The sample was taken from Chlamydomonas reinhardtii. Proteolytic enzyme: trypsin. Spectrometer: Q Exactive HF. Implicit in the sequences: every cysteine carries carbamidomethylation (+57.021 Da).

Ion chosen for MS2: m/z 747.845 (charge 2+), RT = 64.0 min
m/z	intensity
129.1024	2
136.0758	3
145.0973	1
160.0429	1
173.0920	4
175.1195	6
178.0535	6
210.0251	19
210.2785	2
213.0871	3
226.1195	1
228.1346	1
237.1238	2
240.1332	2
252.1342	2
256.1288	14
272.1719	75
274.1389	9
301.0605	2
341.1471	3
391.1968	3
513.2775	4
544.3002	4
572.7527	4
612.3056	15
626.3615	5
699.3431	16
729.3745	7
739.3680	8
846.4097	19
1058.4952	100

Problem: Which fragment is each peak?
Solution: y1 +R at 175.1195, y2 +P at 272.1719, y6 at 612.3056, y7 +S at 699.3431, y8 +F at 846.4097, y10 +PD at 1058.4952, b2 +TA at 173.0920, b3 +T at 274.1389, b3-H2O at 256.1288, a2 at 145.0973, internal PD at 213.0871, internal PGA at 226.1195, internal PGAD at 341.1471, imm Y at 136.0758

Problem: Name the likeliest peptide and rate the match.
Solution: TATYPDFSPGADPR
Chance of being right: 99%